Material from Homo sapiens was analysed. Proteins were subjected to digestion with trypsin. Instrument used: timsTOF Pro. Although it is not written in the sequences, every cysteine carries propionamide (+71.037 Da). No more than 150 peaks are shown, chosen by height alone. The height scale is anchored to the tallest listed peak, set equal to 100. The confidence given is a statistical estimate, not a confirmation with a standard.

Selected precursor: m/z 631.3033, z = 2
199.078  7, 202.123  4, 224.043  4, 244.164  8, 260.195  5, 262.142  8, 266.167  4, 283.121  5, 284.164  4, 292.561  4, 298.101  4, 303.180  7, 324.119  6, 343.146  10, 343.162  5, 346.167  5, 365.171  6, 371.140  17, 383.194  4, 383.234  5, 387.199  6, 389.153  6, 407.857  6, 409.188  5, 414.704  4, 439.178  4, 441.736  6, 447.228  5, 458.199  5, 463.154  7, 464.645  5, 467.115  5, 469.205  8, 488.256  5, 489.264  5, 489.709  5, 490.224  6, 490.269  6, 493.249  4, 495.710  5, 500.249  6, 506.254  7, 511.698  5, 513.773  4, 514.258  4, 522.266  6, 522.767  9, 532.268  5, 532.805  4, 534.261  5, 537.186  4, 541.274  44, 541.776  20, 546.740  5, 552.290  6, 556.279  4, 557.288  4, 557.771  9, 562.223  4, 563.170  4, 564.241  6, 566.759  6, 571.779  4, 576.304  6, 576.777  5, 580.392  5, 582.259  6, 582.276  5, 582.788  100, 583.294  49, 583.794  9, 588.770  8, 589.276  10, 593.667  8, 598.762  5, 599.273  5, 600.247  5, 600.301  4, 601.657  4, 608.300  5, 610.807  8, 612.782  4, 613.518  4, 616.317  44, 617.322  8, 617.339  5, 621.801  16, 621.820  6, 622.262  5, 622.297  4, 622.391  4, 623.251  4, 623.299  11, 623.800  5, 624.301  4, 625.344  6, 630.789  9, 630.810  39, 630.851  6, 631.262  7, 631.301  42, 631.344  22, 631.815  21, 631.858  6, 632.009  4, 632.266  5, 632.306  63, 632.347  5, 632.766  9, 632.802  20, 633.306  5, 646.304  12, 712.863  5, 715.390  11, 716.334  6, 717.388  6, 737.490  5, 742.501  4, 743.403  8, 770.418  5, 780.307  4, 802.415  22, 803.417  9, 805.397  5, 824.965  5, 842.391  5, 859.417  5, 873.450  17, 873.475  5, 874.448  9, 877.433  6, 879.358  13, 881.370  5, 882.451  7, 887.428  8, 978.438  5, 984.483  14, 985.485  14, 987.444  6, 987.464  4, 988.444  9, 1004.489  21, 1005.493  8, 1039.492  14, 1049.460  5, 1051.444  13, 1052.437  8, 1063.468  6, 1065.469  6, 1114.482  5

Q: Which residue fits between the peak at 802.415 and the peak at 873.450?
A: Observed 71.035, residue mass 71.037, matched to alanine (A).

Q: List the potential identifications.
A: EQMASVQNAQR
Reliability: very high
Lower-ranked matches: none found

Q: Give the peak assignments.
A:
303.180: y2
371.140: b3-H2O
389.153: b3
488.256: y4
557.771: y10-H2O++
616.317: y5
617.322: y5 13C
631.301: precursor++
715.390: y6
802.415: y7
803.417: y7 13C
873.450: y8
874.448: y8 13C
987.464: y9-NH3
1004.489: y9
1005.493: y9 13C

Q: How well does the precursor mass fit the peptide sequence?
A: The m/z should be 631.3013 in theory, so the error is +3.1 ppm.

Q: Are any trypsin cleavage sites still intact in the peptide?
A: No missed sites.

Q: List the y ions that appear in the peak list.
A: y2, y4, y5, y6, y7, y8 and y9.

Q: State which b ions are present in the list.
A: b3.